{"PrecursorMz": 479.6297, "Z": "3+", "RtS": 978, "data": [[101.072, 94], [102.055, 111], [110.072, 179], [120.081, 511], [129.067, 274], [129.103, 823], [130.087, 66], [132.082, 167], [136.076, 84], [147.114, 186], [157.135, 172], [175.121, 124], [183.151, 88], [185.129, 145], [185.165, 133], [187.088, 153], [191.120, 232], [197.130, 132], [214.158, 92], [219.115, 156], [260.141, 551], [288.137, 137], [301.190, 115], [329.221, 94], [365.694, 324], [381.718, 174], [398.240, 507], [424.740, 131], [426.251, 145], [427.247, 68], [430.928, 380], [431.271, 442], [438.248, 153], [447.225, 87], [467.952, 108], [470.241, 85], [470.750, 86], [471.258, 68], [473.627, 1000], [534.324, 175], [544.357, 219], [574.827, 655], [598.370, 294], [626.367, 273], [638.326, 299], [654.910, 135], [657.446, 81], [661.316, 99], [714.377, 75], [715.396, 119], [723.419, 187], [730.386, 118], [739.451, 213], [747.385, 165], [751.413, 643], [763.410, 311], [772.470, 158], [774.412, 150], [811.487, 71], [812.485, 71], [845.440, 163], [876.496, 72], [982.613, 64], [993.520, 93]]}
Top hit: QLGRPIDIIQRK (firm)
Monoisotopic mass: 1435.8623 Da
Precursor mass error: +3.4 ppm
Bonds covered: 8 of 11
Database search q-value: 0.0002
Protein: Phosphate/phosphite/phosphonate ABC transporter, periplasmic binding protein (DEACI_0565, A0A8S0WNT0)
Residues: 97-108
Taxon: Acididesulfobacillus acetoxydans
Measured neutral mass: 1435.867 Da
Stretches of unproven order: G3-R4, P5-I6, Q10-R11
Peak labels:
- y1, 147.114
- y3, 431.271
- y4, 544.357
- y5, 657.446
- y5^2, 329.221
- y6, 772.470
- y8, 982.613
- y10^2, 598.370
- y11^2, 654.910
- y1-H2O, 129.103
- y1-NH3, 130.087
- b4-NH3, 438.248
- b5-H2O, 534.324
- b7-NH3, 763.410
- b7-H2O^2, 381.718
- b8-NH3, 876.496
- a1, 101.072
- a2, 214.158
- parent-H2O^3, 473.627

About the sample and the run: Organism of origin: Acididesulfobacillus acetoxydans. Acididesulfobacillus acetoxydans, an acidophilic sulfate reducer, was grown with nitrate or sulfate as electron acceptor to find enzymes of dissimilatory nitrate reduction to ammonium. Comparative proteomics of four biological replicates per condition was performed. Recorded for this sample: strain: DSM 29876; material: cells; medium: anoxic basal medium with glycerol and yeast extract; time: mid-exponential phase; treatment: nitrate as electron acceptor (20 mM nitrate). Protein cleavage by trypsin. The spectra come from Orbitrap Exploris 480, and fragmentation was by HCD.